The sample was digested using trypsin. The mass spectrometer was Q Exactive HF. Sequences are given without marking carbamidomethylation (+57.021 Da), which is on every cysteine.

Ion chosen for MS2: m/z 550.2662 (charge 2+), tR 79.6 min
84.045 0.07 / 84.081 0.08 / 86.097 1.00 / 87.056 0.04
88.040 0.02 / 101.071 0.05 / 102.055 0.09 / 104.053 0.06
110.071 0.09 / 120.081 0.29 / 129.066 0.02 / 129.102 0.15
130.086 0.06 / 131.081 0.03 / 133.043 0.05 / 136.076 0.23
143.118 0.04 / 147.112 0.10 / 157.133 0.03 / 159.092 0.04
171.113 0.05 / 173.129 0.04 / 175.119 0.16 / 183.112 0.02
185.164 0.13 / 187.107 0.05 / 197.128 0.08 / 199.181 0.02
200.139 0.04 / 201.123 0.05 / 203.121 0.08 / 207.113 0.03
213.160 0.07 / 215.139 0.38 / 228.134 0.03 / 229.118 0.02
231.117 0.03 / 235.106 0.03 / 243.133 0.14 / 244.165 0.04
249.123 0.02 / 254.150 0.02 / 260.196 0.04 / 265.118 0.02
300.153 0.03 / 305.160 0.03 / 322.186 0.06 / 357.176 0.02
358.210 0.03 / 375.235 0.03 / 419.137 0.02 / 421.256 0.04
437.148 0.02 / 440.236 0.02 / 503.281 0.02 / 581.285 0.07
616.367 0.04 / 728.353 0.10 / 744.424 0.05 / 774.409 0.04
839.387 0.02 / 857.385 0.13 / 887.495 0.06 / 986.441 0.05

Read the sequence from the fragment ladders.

The neutral mass calculated from the precursor m/z 550.2662 and charge 2+ is 1098.518 Da.

y ions read from the C-terminal end; the starting point is water plus a proton (19.018):
y1 175.119: +156.101 = R
y2 322.186: +147.067 = F
y3 421.256: +99.070 = V
y4 581.285: +160.029 = C(+57.02)
y5 728.353: +147.068 = F
y7 986.441: +258.088 = a mass that would fit E + E
Remainder from the last y ion to MH+: 113.08 = L/I

So far the sequence reads L<gap 258.088>FCVFR, with masses in place of the unread parts. L is written for L/I.

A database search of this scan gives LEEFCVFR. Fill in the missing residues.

EE weighs 258.085, for the gap of 258.088.
The whole peptide comes to 1098.517 Da, against 1098.518 measured.

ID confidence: firm
Ion assignments: 84.045 -> imm E-H2O | 86.097 -> imm L/I | 102.055 -> imm E | 120.081 -> imm F | 133.043 -> imm C(cam) | 175.119 -> y1 | 215.139 -> a2 | 243.133 -> b2 | 305.160 -> y2-NH3 | 322.186 -> y2 | 419.137 -> int(EFC-H2O) | 421.256 -> y3 | 437.148 -> int(EFC) | 581.285 -> y4 | 728.353 -> y5 | 839.387 -> y6-H2O | 986.441 -> y7